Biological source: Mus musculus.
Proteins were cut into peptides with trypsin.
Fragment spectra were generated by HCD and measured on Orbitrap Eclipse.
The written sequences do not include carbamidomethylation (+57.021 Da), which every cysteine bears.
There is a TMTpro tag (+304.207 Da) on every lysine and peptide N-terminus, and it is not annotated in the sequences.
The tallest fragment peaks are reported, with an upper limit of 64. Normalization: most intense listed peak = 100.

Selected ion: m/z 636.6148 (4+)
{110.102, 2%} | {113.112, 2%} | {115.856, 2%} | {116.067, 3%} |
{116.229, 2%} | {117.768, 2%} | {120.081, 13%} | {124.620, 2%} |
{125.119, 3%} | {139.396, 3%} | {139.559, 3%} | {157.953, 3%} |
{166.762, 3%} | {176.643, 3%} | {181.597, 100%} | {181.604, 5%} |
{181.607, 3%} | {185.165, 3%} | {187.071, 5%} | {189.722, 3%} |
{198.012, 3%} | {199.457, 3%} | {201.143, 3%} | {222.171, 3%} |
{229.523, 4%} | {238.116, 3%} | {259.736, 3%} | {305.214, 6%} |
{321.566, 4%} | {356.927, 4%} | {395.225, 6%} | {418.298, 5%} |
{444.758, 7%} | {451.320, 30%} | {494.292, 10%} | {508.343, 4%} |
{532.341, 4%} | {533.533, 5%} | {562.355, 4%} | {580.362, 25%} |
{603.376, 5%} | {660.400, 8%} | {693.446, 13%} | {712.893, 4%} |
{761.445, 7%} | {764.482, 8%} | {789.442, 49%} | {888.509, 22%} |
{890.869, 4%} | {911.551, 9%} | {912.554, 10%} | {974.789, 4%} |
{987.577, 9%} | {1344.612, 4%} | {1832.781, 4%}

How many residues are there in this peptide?
Residue count: 19.

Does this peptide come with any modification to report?
Nope.

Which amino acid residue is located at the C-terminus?
K = lysine.

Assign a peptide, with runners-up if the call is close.
LNAGEVVIGDGGFVFALEK
Estimated probability: 0.99
Could also be: n/a

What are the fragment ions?
451.320 -> y1, 580.362 -> y2, 693.446 -> y3, 764.482 -> y4, 911.551 -> y5, 418.298 -> b1, 532.341 -> b2, 603.376 -> b3, 660.400 -> b4, 789.442 -> b5, 888.509 -> b6, 987.577 -> b7, 562.355 -> y2-H2O, 761.445 -> a5, 187.071 -> int. GE, 120.081 -> Imm-F, 305.214 -> cleaved tag, 912.554 -> y5 isotope

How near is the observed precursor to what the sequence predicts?
The calculated m/z equals 636.6146; accordingly, the error equals +0.3 ppm.

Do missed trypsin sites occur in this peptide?
The peptide contains none.